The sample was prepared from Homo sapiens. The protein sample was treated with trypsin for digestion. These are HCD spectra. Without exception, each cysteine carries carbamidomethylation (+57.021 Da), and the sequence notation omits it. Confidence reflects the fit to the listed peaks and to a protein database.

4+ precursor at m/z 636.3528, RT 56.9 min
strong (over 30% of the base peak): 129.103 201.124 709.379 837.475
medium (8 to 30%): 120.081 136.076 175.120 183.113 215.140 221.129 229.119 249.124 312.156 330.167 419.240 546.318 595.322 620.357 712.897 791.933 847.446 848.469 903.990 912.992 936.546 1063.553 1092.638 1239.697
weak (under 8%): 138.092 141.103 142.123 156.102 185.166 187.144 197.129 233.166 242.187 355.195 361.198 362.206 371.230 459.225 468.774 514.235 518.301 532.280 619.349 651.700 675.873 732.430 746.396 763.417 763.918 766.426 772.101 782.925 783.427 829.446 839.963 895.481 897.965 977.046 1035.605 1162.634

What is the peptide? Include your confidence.
DLTFLKELGTGQFGVVKYGKWR (confidence 0.99)

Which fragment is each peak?
175.120 = y(1); 361.198 = y(2); 546.318 = y(4); 709.379 = y(5); 355.195 = y(5) 2+; 837.475 = y(6); 419.240 = y(6) 2+; 936.546 = y(7); 468.774 = y(7) 2+; 1035.605 = y(8); 518.301 = y(8) 2+; 1092.638 = y(9); 1239.697 = y(10); 620.357 = y(10) 2+; 712.897 = y(12) 2+; 763.417 = y(13) 2+; 791.933 = y(14) 2+; 848.469 = y(15) 2+; 912.992 = y(16) 2+; 977.046 = y(17) 2+; 651.700 = y(17) 3+; 772.101 = y(20) 3+; 229.119 = b(2); 330.167 = b(3); 847.446 = b(7); 675.873 = y(11)-NH3 2+; 782.925 = y(14)-H2O 2+; 783.427 = y(14)-NH3 2+; 839.963 = y(15)-NH3 2+; 903.990 = y(16)-H2O 2+; 312.156 = b(3)-H2O; 459.225 = b(4)-H2O; 829.446 = b(7)-H2O; 201.124 = a(2); 187.144 = int LT-CO; 197.129 = int LT-H2O; 215.140 = int LT; 221.129 = int TF-CO; 242.187 = int LK; 249.124 = int TF; 362.206 = int LTF; 371.230 = int LKE; 120.081 = imm F; 136.076 = imm Y; 763.918 = y(13) 2+ iso1

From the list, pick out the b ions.
b2, b3 and b7.